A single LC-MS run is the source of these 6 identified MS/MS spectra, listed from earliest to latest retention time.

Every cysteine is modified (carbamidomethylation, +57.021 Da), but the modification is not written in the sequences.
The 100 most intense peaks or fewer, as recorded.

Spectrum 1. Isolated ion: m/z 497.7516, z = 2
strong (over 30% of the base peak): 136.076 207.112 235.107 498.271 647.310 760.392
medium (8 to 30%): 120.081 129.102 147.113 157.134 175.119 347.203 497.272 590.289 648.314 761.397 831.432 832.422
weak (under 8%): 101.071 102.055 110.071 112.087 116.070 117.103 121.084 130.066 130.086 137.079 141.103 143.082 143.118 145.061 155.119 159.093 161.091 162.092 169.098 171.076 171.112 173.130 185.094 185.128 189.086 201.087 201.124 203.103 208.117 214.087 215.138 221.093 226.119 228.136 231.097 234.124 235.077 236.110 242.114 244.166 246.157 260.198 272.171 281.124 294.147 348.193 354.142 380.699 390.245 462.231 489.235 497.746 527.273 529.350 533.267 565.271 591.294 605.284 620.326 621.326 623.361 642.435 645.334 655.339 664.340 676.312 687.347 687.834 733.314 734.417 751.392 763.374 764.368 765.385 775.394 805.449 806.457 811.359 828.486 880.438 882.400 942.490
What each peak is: {"175.12": "y(1) +R", "246.16": "y(2) +A", "347.20": "y(3) +T", "590.29": "y(6) +GAD", "647.31": "y(7) +G", "760.39": "y(8) +I", "380.70": "y(8)^2", "831.43": "y(9) +A", "235.11": "b(2) +YA", "348.19": "b(3) +I", "462.23": "b(5) +GG", "533.27": "b(6) +A", "207.11": "a(2)", "489.24": "parent-NH3^2", "497.75": "parent^2", "143.12": "internal IG-CO", "157.13": "internal AI-CO", "171.11": "internal IG", "185.13": "internal AI", "112.09": "imm(R-NH3)", "136.08": "imm(Y)", "137.08": "imm(Y) M+1", "208.12": "a(2) M+1", "236.11": "b(2) M+1", "591.29": "y(6) M+1", "648.31": "y(7) M+1", "761.40": "y(8) M+1"}
Shortlist:
1. YAIGGADTAR, 99%
Mods: none | From protein: AAA-family ATPase protein (pRL80012, Q1M9J4) | Species: Rhizobium johnstonii | Precursor neutral mass: 993.489 Da

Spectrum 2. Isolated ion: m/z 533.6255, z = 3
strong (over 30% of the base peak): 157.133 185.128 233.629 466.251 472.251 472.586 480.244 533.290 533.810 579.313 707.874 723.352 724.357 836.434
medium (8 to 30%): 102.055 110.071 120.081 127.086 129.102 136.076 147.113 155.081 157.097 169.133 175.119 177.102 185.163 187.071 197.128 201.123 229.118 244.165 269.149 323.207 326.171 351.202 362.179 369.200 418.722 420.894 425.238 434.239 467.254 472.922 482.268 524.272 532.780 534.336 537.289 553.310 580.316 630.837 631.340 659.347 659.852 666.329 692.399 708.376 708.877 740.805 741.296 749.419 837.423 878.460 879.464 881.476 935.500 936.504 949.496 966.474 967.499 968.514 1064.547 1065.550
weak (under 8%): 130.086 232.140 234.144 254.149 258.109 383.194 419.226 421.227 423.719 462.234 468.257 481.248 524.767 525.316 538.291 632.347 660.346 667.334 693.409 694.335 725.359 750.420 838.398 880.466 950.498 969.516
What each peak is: {"175.12": "y(1) +R", "232.14": "y(2) +G", "369.20": "y(3) +H", "466.25": "y(4) +P", "233.63": "y(4)^2", "537.29": "y(5) +A", "269.15": "y(5)^2", "666.33": "y(6) +E", "723.35": "y(7) +G", "362.18": "y(7)^2", "836.43": "y(8) +I", "418.72": "y(8)^2", "935.50": "y(9) +V", "1064.55": "y(10) +E", "630.84": "y(12)^2 +PV", "659.35": "y(13)^2 +G", "707.87": "y(14)^2 +P", "472.25": "y(14)^3", "185.13": "b(2) +LA", "157.13": "a(2)", "127.09": "internal PG-CO", "155.08": "internal PG", "169.13": "internal PV-CO", "187.07": "internal GE", "197.13": "internal PV", "201.12": "internal VE-CO", "229.12": "internal VE", "254.15": "internal GPV", "258.11": "internal GEA", "326.17": "internal PVE", "351.20": "internal PGPV", "383.19": "internal GPVE", "425.24": "internal PVEV", "480.24": "internal PGPVE", "579.31": "internal PGPVEV", "102.06": "imm(E)", "110.07": "imm(H)", "419.23": "y(8)^2 M+1", "467.25": "y(4) M+1", "468.26": "y(4) M+2", "472.59": "y(14)^3 M+1", "472.92": "y(14)^3 M+2", "481.25": "internal PGPVE M+1", "538.29": "y(5) M+1", "580.32": "internal PGPVEV M+1", "631.34": "y(12)^2 M+1", "659.85": "y(13)^2 M+1", "667.33": "y(6) M+1", "708.38": "y(14)^2 M+1", "708.88": "y(14)^2 M+2", "724.36": "y(7) M+1", "725.36": "y(7) M+2", "936.50": "y(9) M+1", "1065.55": "y(10) M+1"}
Shortlist:
1. LAPGPVEVIGEAPHGR, 99%
Mods: none | Precursor neutral mass: 1597.855 Da

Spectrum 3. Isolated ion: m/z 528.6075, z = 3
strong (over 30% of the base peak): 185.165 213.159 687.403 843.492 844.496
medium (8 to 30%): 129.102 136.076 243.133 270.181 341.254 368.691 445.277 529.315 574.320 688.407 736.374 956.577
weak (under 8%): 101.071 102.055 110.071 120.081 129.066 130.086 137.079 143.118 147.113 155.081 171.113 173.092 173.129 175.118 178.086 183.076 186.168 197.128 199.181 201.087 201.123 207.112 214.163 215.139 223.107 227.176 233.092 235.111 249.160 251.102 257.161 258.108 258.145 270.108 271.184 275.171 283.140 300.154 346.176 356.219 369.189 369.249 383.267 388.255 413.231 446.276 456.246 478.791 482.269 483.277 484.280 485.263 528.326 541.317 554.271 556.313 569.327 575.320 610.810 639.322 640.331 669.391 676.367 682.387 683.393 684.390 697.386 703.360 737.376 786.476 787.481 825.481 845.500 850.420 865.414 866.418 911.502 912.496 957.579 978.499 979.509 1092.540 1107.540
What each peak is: {"175.12": "y(1) +R", "413.23": "y(3) +HT", "639.32": "y(5) +PE", "736.37": "y(6) +P", "368.69": "y(6)^2", "865.41": "y(7) +E", "978.50": "y(8) +L", "1107.54": "y(9) +E", "554.27": "y(9)^2", "610.81": "y(10)^2 +L", "251.10": "b(2) +YS", "233.09": "b(2)-H2O", "346.18": "b(3)-H2O", "223.11": "a(2)", "102.06": "imm(E)", "110.07": "imm(H)", "136.08": "imm(Y)", "137.08": "imm(Y) M+1", "369.19": "y(6)^2 M+1", "640.33": "y(5) M+1", "737.38": "y(6) M+1", "866.42": "y(7) M+1", "979.51": "y(8) M+1"}
Shortlist:
1. YSLLELEPPEHTR, 99%
Mods: none | Precursor neutral mass: 1582.801 Da
Probable second peptide in the scan: VLGVLEGIQK (2+, m/z 528.33): y(1) 147.11, b(2) 213.16, b(3) 270.18, y(2) 275.17, b(4) 369.25, y(3) 388.26, y(4) 445.28, y(5) 574.32, y(6) 687.40, y(7) 786.48, y(8) 843.49, y(9) 956.58

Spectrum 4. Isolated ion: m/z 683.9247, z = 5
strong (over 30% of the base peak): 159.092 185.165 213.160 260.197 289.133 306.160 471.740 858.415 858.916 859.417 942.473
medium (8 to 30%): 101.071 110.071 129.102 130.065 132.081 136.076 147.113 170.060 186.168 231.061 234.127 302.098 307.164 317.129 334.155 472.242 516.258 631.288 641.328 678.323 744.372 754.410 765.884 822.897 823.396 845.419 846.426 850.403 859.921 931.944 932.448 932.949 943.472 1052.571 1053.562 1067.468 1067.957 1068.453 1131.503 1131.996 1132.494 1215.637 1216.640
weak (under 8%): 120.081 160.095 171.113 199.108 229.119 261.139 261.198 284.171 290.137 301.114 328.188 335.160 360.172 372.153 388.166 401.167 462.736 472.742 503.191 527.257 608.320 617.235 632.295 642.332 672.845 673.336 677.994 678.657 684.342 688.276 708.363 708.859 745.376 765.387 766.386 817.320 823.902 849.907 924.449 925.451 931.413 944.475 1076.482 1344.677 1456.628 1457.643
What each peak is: {"147.11": "y(1) +K", "284.17": "y(2) +H", "516.26": "y(4) +TM", "631.29": "y(5) +D", "744.37": "y(6) +L", "845.42": "y(7) +T", "942.47": "y(8) +P", "471.74": "y(8)^2", "213.16": "b(2) +VL", "328.19": "b(3) +D", "129.10": "y(1)-H2O", "462.74": "y(8)-H2O^2", "527.26": "y(9)-NH3^2", "185.17": "a(2)", "301.11": "internal GDQ", "302.10": "internal DDA", "401.17": "internal DDAV", "101.07": "imm(Q)", "110.07": "imm(H)", "120.08": "imm(F)", "136.08": "imm(Y)", "186.17": "a(2) M+1", "472.24": "y(8)^2 M+1", "472.74": "y(8)^2 M+2", "632.30": "y(5) M+1", "745.38": "y(6) M+1", "846.43": "y(7) M+1", "943.47": "y(8) M+1", "944.48": "y(8) M+2"}
Shortlist:
1. VLDDAVGIDHGFMTTIHSYTGDQPTLDTMHK, 90%
Mods: none | Precursor neutral mass: 3414.587 Da
Probable second peptide in the scan: WFADNAEYGQLLHEDLK (3+, m/z 683.66): y(2) 260.20, b(2) 334.16, y(5) 641.33, y(6) 754.41, y(9) 1052.57, y(10) 1215.64, y(11) 1344.68

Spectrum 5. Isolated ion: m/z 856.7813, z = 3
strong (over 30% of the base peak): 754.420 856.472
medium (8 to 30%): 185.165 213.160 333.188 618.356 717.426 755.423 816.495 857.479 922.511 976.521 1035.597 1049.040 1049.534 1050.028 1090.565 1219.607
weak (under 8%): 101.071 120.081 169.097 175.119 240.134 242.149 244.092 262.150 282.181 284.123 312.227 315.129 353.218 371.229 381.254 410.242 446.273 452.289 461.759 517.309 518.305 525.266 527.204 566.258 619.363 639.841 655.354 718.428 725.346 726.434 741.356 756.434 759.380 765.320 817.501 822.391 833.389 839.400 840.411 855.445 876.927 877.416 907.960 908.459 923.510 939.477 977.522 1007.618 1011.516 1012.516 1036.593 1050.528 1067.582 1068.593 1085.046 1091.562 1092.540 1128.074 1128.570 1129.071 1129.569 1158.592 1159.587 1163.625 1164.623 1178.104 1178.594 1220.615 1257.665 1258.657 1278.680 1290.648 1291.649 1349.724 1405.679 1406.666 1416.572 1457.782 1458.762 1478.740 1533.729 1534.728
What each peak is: {"175.12": "y(1) +R", "262.15": "y(2) +S", "333.19": "y(3) +A", "446.27": "y(4) +I", "517.31": "y(5) +A", "618.36": "y(6) +T", "717.43": "y(7) +V", "816.50": "y(8) +V", "976.52": "y(9) +C", "1090.57": "y(10) +N", "1219.61": "y(11) +E", "1290.65": "y(12) +A", "1405.68": "y(13) +D", "1533.73": "y(14) +Q", "907.96": "y(17)^2 +PAI", "655.35": "b(6)", "754.42": "b(7) +V", "922.51": "b(9) +PA", "461.76": "b(9)^2", "1035.60": "b(10) +I", "518.31": "b(10)^2", "1278.68": "b(12) +QD", "639.84": "b(12)^2", "1349.72": "b(13) +A", "1478.74": "b(14) +E", "876.93": "b(16)^2 +NC", "169.10": "internal PA", "242.15": "internal IQ", "244.09": "internal QD", "282.18": "internal PAI", "315.13": "internal QDA", "371.23": "internal VVTA", "410.24": "internal NVVP", "525.27": "internal PAIQD", "101.07": "imm(Q)", "619.36": "y(6) M+1", "718.43": "y(7) M+1", "755.42": "b(7) M+1", "817.50": "y(8) M+1", "908.46": "y(17)^2 M+1", "923.51": "b(9) M+1", "977.52": "y(9) M+1", "1036.59": "b(10) M+1", "1091.56": "y(10) M+1", "1220.62": "y(11) M+1", "1291.65": "y(12) M+1", "1534.73": "y(14) M+1"}
Shortlist:
1. IGRDNVVPAIQDAENCVVTAIASR, 99%
Mods: only the fixed ones | Precursor neutral mass: 2567.322 Da

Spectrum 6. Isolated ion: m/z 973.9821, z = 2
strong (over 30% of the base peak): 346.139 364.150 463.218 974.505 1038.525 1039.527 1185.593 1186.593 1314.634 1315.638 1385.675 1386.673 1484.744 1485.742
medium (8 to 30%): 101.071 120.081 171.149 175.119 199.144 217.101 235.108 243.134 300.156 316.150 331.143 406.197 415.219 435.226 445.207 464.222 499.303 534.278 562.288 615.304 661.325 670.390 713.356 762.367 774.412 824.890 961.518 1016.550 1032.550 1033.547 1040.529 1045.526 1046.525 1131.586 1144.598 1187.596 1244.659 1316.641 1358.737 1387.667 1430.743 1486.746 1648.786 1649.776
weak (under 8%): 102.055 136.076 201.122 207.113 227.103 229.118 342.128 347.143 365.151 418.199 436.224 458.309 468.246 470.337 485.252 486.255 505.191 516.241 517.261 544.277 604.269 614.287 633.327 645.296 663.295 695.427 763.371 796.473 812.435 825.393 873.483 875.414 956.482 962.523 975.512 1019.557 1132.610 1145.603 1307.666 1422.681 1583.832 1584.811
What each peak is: {"175.12": "y(1) +R", "485.25": "y(3) +FY", "614.29": "y(4) +E", "713.36": "y(5) +V", "812.44": "y(6) +V", "1038.53": "y(8) +PE", "1185.59": "y(9) +F", "1314.63": "y(10) +E", "1385.68": "y(11) +A", "1484.74": "y(12) +V", "1583.83": "y(13) +V", "235.11": "b(2) +FS", "364.15": "b(3) +E", "463.22": "b(4) +V", "562.29": "b(5) +V", "633.33": "b(6) +A", "762.37": "b(7) +E", "217.10": "b(2)-H2O", "346.14": "b(3)-H2O", "445.21": "b(4)-H2O", "544.28": "b(5)-H2O", "207.11": "a(2)", "435.23": "a(4)", "171.15": "internal VV-CO", "199.14": "internal VV", "201.12": "internal EV-CO", "227.10": "internal PE", "229.12": "internal EV", "300.16": "internal VAE", "316.15": "internal SEV", "415.22": "internal SEVV", "102.06": "imm(E)", "120.08": "imm(F)", "136.08": "imm(Y)", "347.14": "b(3)-H2O M+1", "365.15": "b(3) M+1", "464.22": "b(4) M+1", "763.37": "b(7) M+1", "1039.53": "y(8) M+1", "1040.53": "y(8) M+2", "1186.59": "y(9) M+1", "1187.60": "y(9) M+2", "1315.64": "y(10) M+1", "1316.64": "y(10) M+2", "1386.67": "y(11) M+1", "1387.67": "y(11) M+2", "1485.74": "y(12) M+1", "1486.75": "y(12) M+2"}
Shortlist:
1. FSEVVAEFPEVVEFYR, 99%
Mods: none | Precursor neutral mass: 1945.950 Da

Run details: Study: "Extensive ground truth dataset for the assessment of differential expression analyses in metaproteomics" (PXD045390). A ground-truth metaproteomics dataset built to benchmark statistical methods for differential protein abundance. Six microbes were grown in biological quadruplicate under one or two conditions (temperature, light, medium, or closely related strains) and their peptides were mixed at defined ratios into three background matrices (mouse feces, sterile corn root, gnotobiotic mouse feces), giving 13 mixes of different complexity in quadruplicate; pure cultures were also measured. Proteins were digested with trypsin. These are HCD spectra acquired on Orbitrap Exploris 480.